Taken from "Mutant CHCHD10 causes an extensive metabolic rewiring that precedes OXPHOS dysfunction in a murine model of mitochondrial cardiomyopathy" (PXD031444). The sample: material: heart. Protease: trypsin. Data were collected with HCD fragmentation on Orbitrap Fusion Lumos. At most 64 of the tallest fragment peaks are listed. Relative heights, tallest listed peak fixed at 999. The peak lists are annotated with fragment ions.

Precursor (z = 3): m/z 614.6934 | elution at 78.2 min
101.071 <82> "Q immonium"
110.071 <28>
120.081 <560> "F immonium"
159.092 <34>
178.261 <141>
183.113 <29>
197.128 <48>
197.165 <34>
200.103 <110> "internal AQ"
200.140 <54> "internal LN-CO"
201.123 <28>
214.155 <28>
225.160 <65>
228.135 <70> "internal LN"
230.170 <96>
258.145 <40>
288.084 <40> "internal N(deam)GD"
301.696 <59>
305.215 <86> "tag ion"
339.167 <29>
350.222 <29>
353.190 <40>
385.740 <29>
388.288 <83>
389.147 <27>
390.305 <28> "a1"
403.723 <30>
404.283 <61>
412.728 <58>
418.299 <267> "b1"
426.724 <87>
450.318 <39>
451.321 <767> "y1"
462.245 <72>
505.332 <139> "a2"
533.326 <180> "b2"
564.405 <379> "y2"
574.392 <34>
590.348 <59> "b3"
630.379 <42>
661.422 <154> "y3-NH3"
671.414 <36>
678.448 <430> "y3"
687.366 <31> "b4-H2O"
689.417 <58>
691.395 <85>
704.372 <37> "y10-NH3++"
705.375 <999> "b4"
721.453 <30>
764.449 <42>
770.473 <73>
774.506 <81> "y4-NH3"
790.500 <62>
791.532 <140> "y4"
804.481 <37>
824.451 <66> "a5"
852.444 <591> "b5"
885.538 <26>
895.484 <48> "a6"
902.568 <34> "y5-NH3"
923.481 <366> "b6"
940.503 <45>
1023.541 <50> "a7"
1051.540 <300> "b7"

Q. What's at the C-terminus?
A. K, that is, lysine.

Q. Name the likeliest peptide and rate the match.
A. (tmtpro)-LN(deam)GDFAQLNLK(tmtpro) [99%]

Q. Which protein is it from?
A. Cadherin-2 (Cdh2, P15116), residues 657 to 667.

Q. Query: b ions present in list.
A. b1, b2, b3, b4, b5, b6 and b7.

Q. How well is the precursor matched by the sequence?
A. Calculated m/z: 614.6921; error: +2.2 ppm.